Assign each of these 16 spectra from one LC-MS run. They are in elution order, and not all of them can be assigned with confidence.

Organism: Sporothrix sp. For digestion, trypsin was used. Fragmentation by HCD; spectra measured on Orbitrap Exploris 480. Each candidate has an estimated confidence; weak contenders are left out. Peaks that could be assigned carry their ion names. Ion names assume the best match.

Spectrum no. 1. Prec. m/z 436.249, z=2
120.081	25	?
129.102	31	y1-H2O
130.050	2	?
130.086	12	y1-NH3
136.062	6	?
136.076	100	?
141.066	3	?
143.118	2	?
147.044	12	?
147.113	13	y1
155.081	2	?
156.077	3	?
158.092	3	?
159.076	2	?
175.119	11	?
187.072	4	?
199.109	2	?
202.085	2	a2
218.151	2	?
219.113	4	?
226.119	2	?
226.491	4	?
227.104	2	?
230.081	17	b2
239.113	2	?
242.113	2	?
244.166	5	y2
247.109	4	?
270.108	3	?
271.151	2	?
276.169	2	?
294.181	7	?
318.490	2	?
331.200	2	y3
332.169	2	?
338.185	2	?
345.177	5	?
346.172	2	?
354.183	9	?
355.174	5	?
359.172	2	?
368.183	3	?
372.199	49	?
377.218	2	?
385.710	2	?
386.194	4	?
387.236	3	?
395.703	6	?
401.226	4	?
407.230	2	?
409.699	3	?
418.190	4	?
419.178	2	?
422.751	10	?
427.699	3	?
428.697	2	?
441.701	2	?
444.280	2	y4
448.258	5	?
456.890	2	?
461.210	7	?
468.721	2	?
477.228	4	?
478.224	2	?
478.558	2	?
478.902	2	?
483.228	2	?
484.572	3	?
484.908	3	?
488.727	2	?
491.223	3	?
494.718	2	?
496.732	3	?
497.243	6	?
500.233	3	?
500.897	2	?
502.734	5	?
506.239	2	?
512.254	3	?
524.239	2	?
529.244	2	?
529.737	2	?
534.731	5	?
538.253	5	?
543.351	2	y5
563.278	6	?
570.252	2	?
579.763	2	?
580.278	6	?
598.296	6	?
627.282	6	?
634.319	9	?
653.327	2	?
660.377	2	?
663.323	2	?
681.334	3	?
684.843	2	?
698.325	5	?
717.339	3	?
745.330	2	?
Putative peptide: NDVVISPK - good

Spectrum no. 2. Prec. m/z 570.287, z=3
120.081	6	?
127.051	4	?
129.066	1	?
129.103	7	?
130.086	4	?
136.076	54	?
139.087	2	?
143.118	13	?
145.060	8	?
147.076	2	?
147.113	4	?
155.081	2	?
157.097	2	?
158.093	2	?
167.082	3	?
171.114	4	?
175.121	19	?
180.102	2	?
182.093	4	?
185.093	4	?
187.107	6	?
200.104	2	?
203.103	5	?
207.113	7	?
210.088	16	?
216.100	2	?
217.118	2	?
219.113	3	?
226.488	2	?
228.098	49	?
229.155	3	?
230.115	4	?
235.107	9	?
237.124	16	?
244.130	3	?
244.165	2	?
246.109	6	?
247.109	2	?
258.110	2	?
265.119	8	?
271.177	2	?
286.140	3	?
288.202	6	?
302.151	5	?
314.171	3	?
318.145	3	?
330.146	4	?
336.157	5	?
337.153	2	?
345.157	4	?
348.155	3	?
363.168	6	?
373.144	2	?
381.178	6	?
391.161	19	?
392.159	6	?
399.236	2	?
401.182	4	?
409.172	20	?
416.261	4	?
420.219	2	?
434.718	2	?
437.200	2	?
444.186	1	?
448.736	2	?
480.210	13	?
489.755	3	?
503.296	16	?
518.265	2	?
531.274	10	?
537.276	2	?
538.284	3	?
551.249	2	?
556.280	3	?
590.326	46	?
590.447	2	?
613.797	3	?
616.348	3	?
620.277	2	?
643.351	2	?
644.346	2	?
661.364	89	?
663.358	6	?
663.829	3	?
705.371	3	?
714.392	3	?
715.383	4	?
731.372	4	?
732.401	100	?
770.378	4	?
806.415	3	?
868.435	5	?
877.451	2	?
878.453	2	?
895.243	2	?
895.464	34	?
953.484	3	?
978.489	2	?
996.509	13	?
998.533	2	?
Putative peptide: not identified

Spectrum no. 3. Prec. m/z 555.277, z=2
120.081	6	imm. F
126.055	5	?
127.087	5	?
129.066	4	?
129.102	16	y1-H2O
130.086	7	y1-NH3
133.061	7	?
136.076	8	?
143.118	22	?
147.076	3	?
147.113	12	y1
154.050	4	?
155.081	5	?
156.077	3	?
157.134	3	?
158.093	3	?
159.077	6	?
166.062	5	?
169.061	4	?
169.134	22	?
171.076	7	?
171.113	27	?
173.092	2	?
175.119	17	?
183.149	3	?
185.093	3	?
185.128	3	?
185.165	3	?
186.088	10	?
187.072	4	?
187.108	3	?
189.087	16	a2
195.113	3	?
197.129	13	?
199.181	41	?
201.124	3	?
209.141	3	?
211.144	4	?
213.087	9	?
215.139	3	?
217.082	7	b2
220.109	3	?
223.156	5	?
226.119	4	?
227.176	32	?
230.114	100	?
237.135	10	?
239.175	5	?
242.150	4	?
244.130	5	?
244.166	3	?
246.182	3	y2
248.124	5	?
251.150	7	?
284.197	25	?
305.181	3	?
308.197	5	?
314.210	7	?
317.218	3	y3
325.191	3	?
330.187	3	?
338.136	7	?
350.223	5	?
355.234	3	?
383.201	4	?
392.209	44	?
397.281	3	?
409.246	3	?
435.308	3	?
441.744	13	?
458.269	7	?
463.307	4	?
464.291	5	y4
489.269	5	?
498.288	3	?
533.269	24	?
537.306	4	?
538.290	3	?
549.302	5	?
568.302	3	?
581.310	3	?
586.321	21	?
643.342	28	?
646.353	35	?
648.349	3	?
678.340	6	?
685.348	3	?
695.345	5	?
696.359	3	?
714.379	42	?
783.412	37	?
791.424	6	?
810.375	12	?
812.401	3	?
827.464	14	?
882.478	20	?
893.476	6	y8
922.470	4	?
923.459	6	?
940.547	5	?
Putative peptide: SEDNTVFAVK - tentative
Probable second peptide in the scan: AVLIAGPPSTGK, charge 2, m/z 555.83; its peaks: b2 171.11, b3 284.20, y3 305.18, b4 397.28, y5 489.27, y6 586.32, y7 643.34, y8 714.38, y9 827.46, y10 940.55

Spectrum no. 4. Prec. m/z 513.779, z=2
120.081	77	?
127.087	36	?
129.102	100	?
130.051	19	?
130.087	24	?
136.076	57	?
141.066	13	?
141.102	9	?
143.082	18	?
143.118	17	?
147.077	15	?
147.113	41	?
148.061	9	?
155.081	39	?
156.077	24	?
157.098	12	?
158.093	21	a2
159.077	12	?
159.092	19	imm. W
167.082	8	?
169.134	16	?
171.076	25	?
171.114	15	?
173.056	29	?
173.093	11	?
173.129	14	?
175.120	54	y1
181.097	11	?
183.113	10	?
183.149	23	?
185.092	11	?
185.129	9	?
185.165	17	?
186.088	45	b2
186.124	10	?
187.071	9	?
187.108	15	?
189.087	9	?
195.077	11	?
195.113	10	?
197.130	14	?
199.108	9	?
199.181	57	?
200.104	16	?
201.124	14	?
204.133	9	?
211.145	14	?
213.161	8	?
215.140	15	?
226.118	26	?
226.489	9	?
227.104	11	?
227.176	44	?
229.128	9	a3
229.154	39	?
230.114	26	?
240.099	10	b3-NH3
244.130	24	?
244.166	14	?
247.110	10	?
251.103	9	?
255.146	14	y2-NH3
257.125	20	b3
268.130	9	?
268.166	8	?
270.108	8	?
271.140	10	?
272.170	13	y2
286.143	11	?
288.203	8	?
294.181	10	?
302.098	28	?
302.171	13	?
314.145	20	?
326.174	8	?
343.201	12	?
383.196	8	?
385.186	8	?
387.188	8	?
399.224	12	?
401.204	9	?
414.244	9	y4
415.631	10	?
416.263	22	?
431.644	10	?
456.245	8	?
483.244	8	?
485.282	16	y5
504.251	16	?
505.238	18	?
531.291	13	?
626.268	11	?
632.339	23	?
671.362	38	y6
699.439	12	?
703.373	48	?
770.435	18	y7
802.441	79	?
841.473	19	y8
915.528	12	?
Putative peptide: NAAVWAAAPR - firm

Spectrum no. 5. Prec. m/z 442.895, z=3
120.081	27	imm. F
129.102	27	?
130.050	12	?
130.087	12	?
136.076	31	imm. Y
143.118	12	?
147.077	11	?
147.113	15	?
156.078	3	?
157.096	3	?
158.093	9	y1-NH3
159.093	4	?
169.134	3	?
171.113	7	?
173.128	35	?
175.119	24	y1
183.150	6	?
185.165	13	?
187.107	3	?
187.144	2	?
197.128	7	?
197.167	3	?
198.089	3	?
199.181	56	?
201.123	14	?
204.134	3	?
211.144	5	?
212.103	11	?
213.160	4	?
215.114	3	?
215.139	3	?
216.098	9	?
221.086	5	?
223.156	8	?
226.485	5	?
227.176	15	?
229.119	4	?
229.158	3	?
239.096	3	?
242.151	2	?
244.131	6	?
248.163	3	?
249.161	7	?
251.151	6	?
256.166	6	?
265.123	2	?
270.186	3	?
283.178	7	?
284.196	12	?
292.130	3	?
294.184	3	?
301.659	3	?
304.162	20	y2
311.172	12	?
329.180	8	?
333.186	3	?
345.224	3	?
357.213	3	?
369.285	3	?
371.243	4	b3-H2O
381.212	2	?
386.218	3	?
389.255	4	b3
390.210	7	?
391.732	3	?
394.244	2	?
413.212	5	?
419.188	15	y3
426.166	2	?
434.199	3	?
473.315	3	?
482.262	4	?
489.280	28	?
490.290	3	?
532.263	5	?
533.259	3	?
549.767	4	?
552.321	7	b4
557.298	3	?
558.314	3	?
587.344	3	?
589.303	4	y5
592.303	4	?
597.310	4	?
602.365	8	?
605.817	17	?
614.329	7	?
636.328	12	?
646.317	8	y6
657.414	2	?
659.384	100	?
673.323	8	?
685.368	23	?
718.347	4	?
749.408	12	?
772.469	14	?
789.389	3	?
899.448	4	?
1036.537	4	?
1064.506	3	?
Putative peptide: KFLYEGGLDER - firm

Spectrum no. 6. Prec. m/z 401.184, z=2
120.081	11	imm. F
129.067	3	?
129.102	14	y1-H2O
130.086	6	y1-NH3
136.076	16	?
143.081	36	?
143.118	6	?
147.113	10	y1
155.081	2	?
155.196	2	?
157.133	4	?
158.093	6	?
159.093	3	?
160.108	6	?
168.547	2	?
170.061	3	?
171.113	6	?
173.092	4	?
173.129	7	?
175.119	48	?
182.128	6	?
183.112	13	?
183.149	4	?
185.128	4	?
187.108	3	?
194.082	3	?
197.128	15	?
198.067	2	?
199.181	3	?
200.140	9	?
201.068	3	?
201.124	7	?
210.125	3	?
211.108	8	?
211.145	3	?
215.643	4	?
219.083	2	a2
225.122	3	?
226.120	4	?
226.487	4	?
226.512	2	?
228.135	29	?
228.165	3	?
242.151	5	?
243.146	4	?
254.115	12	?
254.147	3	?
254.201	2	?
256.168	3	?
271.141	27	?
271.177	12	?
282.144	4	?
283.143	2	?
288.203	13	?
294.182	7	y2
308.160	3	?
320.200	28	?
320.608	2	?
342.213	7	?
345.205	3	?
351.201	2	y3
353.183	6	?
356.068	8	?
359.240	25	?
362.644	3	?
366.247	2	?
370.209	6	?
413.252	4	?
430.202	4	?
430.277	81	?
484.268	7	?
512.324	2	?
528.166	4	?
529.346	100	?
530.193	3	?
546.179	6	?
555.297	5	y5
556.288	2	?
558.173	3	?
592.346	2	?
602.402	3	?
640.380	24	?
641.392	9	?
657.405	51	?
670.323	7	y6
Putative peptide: MDGFGFK - fair

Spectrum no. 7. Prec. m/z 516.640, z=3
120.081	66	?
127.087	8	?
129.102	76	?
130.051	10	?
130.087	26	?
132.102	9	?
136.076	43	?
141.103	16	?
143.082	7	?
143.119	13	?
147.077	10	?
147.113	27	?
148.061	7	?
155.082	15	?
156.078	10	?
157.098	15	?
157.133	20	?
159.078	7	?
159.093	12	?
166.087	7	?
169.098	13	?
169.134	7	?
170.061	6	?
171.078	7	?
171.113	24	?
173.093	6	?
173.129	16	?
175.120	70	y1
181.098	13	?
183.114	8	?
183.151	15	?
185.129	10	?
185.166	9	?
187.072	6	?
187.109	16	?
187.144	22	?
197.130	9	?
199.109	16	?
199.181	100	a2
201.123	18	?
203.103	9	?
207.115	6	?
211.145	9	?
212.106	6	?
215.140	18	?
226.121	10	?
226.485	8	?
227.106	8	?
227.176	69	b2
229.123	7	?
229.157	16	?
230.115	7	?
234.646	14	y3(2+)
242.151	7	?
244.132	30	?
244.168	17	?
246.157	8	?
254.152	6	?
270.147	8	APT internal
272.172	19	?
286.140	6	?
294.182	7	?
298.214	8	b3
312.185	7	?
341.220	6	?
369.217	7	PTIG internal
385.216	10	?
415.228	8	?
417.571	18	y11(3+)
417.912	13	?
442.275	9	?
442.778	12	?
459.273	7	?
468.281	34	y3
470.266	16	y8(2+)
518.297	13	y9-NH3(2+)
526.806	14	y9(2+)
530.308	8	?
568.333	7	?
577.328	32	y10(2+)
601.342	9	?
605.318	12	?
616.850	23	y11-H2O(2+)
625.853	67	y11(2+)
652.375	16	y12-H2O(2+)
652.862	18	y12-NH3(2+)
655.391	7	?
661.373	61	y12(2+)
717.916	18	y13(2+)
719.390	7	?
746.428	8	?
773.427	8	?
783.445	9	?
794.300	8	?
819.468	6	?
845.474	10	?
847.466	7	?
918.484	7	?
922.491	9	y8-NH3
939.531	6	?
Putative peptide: LLAPTIGISVDHRR - firm

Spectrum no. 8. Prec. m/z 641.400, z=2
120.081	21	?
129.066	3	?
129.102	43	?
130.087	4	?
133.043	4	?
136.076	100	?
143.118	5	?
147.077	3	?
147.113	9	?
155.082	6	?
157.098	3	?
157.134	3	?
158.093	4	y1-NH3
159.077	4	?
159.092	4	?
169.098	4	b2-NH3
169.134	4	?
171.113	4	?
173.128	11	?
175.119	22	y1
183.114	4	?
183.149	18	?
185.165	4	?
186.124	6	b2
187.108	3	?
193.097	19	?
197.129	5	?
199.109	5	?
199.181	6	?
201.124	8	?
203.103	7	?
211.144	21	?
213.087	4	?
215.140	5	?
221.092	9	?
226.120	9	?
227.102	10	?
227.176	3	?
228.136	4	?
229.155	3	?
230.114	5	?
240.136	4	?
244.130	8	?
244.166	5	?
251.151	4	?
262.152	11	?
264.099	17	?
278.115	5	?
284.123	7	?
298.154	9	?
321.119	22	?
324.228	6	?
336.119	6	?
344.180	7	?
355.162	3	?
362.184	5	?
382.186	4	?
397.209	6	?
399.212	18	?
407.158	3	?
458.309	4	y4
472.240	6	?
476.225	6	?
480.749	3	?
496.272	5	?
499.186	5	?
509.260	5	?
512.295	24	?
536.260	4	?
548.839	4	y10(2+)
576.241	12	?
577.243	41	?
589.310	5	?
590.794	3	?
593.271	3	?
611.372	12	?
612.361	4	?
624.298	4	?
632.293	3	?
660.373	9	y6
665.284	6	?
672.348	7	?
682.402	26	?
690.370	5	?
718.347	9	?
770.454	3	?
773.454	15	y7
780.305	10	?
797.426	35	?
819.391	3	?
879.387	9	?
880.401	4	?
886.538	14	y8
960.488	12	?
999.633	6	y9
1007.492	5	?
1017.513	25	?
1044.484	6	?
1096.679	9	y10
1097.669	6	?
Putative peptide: GKPLIISDAVIR - good

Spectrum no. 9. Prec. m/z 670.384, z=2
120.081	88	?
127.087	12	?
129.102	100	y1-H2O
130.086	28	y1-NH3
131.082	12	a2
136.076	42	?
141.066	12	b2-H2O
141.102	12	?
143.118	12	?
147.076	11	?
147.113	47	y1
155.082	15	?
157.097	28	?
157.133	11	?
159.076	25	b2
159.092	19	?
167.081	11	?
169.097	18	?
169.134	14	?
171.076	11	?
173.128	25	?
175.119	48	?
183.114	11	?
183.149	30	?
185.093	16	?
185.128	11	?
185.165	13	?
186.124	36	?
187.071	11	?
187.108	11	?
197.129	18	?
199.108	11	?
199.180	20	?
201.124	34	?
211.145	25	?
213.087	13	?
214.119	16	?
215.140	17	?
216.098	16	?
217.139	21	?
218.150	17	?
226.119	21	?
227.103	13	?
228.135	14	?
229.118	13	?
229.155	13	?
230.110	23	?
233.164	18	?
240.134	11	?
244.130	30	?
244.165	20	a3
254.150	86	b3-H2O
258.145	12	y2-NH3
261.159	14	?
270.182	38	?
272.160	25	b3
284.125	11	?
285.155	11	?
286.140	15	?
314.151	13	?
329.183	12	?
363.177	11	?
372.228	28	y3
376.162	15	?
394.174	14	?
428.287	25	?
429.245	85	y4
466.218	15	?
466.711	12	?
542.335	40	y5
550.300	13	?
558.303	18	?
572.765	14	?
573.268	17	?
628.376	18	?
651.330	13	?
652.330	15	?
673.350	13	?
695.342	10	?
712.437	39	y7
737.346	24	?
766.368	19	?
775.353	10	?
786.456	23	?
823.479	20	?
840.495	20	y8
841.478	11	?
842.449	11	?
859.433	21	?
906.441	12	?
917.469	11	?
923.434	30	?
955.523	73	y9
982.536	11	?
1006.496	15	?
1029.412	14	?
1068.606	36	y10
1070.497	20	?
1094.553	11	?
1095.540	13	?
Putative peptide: ASLLDQGIIGPQK - firm

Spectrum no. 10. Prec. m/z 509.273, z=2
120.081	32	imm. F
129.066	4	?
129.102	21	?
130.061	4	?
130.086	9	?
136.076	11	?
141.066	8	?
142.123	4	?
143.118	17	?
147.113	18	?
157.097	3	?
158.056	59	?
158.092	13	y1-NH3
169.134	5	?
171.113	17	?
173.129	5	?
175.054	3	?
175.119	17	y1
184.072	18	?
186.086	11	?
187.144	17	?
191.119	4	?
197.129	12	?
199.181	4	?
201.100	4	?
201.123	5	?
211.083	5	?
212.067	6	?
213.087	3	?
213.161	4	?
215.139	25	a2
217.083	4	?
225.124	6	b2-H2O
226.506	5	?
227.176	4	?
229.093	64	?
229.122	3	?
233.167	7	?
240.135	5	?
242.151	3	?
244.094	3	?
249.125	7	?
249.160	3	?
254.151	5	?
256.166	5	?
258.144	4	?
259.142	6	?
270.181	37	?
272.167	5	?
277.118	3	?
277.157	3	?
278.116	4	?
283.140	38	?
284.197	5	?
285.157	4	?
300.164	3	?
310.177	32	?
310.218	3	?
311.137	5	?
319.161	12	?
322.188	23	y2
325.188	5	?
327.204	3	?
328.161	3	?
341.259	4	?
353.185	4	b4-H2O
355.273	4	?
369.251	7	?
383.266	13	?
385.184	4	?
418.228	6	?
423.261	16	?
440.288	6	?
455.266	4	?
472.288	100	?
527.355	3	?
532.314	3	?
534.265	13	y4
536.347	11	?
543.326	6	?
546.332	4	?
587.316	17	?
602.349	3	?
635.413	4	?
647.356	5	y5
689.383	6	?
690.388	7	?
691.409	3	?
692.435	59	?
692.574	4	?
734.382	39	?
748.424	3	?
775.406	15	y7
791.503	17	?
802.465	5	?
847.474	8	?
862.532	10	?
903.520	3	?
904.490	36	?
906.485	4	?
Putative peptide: ELGALPDFR - tentative

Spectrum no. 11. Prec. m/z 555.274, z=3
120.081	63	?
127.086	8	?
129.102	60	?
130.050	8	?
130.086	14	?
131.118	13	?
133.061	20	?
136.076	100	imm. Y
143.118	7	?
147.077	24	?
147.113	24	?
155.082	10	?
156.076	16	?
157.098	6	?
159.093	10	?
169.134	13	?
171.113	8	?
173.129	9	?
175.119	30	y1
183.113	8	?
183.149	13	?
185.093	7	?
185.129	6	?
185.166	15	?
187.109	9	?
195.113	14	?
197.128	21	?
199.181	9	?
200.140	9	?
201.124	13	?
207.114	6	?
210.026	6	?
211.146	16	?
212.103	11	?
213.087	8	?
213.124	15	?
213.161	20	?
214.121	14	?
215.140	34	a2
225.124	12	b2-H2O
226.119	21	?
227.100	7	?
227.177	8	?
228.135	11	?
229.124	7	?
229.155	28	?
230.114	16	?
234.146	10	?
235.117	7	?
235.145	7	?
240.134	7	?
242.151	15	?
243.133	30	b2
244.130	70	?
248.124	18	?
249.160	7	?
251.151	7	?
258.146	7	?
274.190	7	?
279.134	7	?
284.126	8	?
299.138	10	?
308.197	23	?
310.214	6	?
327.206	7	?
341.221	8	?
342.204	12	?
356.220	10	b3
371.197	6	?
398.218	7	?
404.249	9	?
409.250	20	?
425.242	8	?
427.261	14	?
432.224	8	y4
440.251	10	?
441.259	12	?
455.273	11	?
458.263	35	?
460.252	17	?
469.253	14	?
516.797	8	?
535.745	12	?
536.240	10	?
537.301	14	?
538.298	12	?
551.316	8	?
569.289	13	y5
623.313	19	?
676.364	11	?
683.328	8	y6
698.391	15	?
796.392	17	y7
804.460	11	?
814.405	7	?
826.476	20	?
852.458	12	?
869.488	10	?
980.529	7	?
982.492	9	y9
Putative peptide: ELIYYDALNHAADR - fair

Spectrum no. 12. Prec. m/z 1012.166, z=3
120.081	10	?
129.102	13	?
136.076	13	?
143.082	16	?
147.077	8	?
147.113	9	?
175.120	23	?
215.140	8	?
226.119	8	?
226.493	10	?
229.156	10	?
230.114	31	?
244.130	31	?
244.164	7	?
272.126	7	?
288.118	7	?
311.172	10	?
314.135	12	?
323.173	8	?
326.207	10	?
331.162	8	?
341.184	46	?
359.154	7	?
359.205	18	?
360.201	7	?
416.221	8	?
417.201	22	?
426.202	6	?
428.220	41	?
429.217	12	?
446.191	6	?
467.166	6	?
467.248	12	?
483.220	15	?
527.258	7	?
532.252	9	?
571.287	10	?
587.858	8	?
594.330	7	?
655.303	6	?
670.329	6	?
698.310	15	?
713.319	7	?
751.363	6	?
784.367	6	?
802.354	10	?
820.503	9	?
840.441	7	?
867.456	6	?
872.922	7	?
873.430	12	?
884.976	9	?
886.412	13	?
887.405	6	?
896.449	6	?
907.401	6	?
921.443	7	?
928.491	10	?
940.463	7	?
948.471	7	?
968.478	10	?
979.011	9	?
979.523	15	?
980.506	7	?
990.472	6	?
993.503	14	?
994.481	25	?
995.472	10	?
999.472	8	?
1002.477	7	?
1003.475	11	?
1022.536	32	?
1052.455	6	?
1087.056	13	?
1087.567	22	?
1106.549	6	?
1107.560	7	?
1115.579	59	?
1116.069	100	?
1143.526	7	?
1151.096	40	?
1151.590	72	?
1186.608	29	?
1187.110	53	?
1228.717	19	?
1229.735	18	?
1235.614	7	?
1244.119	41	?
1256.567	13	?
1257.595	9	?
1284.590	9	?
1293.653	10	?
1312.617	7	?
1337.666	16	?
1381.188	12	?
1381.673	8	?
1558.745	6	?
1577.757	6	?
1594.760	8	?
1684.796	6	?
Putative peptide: unknown

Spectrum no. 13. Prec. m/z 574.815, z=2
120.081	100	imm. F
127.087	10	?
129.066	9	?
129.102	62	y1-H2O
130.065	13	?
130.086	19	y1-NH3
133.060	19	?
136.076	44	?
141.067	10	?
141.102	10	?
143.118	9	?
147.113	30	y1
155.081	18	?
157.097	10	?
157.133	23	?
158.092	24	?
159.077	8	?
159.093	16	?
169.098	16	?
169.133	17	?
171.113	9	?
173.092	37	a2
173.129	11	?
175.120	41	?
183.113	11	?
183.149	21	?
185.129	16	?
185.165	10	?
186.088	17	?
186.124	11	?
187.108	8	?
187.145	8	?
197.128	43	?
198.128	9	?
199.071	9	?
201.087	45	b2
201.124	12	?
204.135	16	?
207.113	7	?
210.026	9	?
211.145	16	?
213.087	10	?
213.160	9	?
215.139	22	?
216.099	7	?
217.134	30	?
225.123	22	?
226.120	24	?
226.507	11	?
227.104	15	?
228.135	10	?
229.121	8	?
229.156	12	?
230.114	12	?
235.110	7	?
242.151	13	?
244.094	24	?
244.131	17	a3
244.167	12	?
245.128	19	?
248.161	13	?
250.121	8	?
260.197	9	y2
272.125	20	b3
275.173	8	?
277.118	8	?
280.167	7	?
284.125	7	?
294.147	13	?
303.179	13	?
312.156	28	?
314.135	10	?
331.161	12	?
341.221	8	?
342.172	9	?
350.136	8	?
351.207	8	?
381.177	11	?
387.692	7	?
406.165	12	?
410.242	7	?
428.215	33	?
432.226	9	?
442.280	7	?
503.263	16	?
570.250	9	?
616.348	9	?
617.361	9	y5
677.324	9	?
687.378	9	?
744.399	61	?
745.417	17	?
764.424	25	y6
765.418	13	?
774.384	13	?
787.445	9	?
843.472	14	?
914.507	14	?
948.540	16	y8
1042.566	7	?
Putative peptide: AEALFEEVIK - fair

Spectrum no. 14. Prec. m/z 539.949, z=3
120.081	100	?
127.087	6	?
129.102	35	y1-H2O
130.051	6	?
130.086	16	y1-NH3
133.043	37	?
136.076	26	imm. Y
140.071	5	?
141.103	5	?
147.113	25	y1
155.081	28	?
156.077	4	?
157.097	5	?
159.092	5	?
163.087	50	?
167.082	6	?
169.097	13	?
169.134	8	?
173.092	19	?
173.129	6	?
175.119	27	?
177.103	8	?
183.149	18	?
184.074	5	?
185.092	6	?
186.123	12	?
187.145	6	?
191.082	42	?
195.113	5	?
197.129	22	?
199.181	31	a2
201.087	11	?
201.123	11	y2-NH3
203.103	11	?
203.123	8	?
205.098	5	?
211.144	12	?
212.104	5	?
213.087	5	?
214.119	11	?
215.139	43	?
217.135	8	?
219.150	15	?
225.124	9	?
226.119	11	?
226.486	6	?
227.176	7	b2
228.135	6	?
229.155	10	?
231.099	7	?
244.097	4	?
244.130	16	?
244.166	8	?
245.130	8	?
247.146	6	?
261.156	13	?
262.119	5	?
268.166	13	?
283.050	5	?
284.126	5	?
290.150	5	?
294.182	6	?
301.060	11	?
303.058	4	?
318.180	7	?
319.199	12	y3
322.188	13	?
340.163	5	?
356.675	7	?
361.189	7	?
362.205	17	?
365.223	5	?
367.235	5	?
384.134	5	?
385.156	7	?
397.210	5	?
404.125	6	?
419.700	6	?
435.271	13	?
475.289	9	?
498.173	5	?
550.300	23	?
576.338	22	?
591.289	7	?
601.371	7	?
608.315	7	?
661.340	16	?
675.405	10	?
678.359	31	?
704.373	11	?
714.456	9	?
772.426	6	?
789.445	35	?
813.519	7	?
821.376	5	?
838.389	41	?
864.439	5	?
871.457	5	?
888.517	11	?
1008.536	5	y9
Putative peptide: LIMDHNLADYITAK - speculative

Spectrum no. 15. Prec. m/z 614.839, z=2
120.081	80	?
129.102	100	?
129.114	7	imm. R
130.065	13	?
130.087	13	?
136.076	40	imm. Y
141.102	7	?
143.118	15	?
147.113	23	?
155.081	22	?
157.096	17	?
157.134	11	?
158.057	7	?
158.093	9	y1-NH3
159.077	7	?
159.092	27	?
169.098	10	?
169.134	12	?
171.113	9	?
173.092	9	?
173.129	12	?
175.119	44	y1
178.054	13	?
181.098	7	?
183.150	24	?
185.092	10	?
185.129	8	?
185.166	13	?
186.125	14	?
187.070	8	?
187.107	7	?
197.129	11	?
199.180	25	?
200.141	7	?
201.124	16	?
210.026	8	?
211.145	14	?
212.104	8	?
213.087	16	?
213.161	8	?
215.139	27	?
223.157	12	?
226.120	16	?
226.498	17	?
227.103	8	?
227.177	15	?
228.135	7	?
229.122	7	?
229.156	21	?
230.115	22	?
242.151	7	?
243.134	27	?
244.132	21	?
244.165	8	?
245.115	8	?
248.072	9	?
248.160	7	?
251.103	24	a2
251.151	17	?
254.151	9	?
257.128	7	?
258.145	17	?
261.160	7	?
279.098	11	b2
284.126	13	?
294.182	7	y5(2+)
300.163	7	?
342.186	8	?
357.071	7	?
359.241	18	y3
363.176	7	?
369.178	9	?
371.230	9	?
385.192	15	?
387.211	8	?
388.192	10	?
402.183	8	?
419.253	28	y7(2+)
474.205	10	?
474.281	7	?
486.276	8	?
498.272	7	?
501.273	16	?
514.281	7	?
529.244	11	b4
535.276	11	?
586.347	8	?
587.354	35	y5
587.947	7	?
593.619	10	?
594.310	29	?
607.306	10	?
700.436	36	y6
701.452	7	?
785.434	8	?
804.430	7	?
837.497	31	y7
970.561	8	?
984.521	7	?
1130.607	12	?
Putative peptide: DYIHILDLAR - good

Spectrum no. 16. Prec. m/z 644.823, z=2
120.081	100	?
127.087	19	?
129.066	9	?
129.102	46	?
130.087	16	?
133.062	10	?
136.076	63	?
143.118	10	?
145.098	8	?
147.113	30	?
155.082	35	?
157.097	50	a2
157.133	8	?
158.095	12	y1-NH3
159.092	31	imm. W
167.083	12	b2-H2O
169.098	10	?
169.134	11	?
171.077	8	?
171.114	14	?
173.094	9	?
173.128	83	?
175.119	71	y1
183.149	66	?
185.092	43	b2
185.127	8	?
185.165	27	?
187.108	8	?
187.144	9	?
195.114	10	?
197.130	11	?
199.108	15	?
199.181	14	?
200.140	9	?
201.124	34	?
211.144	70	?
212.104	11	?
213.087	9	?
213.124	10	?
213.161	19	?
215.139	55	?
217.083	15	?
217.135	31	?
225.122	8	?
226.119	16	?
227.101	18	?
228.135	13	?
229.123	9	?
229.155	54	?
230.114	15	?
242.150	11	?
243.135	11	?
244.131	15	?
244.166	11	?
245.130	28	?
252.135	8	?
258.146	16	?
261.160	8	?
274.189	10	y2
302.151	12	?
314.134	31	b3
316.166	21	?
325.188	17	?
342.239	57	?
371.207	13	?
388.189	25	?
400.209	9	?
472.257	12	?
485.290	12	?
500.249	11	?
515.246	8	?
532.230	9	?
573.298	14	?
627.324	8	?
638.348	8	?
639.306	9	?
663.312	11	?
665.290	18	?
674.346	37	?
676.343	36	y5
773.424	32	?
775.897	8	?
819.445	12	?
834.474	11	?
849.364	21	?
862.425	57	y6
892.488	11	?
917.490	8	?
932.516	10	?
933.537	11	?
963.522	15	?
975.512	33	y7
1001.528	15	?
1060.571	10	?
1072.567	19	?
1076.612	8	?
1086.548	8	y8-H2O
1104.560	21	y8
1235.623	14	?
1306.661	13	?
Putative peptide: SPELWC(+57.02)ELVR - good